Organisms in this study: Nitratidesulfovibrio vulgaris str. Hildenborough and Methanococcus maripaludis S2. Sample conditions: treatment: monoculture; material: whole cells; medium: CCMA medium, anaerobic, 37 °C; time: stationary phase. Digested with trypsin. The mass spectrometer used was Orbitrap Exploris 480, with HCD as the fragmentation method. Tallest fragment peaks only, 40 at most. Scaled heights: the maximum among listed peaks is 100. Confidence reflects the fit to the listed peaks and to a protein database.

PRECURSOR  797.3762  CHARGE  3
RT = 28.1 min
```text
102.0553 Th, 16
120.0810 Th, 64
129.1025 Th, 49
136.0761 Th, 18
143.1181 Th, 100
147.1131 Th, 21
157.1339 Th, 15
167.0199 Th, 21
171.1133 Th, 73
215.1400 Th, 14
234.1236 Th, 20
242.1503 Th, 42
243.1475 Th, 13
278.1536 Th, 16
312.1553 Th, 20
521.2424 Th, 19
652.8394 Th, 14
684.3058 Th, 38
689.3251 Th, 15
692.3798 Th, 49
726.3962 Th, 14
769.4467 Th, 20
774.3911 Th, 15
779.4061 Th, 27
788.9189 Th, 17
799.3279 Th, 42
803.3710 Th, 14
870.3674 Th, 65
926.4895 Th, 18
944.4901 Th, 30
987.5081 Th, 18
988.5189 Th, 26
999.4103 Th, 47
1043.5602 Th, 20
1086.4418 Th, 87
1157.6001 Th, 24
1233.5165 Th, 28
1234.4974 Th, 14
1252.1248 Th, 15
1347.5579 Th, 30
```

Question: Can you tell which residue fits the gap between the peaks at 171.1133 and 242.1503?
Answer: The interval measures 71.0370 and matches alanine (A), residue mass 71.0371.

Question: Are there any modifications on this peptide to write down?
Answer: None.

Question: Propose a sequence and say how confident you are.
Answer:
  AVAINKMDTVNFSEADYNEMK | confident

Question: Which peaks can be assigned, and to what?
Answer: 143.1181 [a2], 1086.4418 [y9], 171.1133 [b2], 870.3674 [y7], 120.0810 [imm F], 129.1025 [y1-H2O], 999.4103 [y8], 799.3279 [y6], 242.1503 [b3], 684.3058 [y5], 944.4901 [b9], 1347.5579 [y11], 1233.5165 [y10], 1157.6001 [b11], 147.1131 [y1], 1043.5602 [b10], 521.2424 [y4], 136.0761 [imm Y], 278.1536 [y2], 102.0553 [imm E], 652.8394 [b12^2], 243.1475 [internal NK]